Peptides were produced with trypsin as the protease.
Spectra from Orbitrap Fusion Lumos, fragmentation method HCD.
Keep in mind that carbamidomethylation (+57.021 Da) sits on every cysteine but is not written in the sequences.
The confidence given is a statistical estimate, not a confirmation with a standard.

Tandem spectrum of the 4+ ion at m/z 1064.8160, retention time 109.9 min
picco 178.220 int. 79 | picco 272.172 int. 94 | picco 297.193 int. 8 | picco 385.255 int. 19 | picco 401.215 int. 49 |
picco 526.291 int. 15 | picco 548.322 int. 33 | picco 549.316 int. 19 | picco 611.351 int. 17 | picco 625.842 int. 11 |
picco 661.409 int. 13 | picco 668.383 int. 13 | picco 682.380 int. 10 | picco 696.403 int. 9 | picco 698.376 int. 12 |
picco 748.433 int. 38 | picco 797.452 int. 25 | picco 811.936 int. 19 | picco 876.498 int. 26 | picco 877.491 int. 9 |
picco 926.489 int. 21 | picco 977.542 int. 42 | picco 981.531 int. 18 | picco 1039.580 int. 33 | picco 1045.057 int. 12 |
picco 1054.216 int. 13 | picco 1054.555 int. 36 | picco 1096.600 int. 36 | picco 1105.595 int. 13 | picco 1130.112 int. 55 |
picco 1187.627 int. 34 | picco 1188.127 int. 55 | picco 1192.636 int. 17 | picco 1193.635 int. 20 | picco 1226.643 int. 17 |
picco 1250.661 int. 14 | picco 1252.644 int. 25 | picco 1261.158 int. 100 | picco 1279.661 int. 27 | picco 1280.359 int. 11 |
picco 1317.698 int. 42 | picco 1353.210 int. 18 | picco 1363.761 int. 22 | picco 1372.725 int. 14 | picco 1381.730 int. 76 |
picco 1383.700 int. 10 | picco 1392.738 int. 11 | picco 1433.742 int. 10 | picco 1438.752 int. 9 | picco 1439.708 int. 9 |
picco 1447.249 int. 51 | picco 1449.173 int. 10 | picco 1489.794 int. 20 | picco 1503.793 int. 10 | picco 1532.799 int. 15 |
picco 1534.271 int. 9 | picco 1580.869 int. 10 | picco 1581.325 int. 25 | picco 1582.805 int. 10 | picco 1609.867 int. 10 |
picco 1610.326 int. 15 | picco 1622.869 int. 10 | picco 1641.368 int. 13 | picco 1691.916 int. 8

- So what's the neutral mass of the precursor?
  Multiplying (m/z − 1.00728) by 4 gives a neutral mass of 4255.235 Da.

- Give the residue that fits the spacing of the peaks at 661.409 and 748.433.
  Observed 87.024, residue mass 87.032, matched to serine (S).

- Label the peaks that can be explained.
  272.172 -> y2, 385.255 -> y3, 548.322 -> y4, 661.409 -> y5, 748.433 -> y6, 876.498 -> y7, 977.542 -> y8, 1105.595 -> y9, 1192.636 -> y10, 1279.661 -> y11, 1392.738 -> y12, 1045.057 -> y18²⁺, 1130.112 -> y20²⁺, 1187.627 -> y21²⁺, 1261.158 -> y22²⁺, 1317.698 -> y23²⁺, 1353.210 -> y24²⁺, 1381.730 -> y25²⁺, 1447.249 -> y26²⁺, 1503.793 -> y27²⁺, 1054.216 -> y29³⁺, 401.215 -> b3, 611.351 -> b5, 698.376 -> b6, 797.452 -> b7, 926.489 -> b8, 1039.580 -> b9, 1096.600 -> b10, 1193.635 -> b11, 1250.661 -> b12, 625.842 -> b12²⁺, 1363.761 -> b13, 682.380 -> b13²⁺, 1622.869 -> b16, 811.936 -> b16²⁺, 1226.643 -> b23²⁺, 1532.799 -> b29²⁺, 1252.644 -> y22-NH3²⁺, 1372.725 -> y25-H2O²⁺, 1438.752 -> y26-NH3²⁺, 526.291 -> internal PLSVE, 1054.555 -> y29³⁺ M+1, 1188.127 -> y21²⁺ M+1

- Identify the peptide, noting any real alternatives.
  * TGK[GG]PLSVELGPGIMGAIFDGIQRPLSDISSQTQSIYIPR | firm

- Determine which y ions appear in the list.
  y2, y3, y4, y5, y6, y7, y8, y9, y10, y11, y12, y18, y20, y21, y22, y23, y24, y25, y26, y27 and y29.

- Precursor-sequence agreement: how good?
  Taking 1064.8150 as the calculated m/z, the error equals +0.9 ppm.